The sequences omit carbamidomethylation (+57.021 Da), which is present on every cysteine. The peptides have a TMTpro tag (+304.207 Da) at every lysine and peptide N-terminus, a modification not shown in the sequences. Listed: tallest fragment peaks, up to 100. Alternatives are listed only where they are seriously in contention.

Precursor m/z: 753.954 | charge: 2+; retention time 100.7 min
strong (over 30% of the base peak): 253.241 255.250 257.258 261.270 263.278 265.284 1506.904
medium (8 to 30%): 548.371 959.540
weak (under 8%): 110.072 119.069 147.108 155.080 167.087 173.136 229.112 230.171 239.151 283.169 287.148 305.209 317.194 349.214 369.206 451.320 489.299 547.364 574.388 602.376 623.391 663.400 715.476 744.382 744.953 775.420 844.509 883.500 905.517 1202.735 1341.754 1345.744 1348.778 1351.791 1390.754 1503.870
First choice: PSLLEDPK, probability 0.80
Labelled peaks:
451.320,y1
489.299,b2
548.371,y2
574.388,a3
602.376,b3
663.400,y3
715.476,b4
744.953,parent-H2O²⁺
775.420,y4-NH3
844.509,b5
905.517,y5
959.540,b6
1506.904,parent

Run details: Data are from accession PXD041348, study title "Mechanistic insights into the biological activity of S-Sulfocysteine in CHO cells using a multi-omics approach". Origin (species): Cricetulus griseus. Experimental condition: run type: fraction series; strain: CHO-K1 GS; material: cells; extract: tryptic peptides, high pH reversed-phase fraction; fraction: fraction 2. Enzyme used for proteolysis: trypsin. Spectra from timsTOF Pro.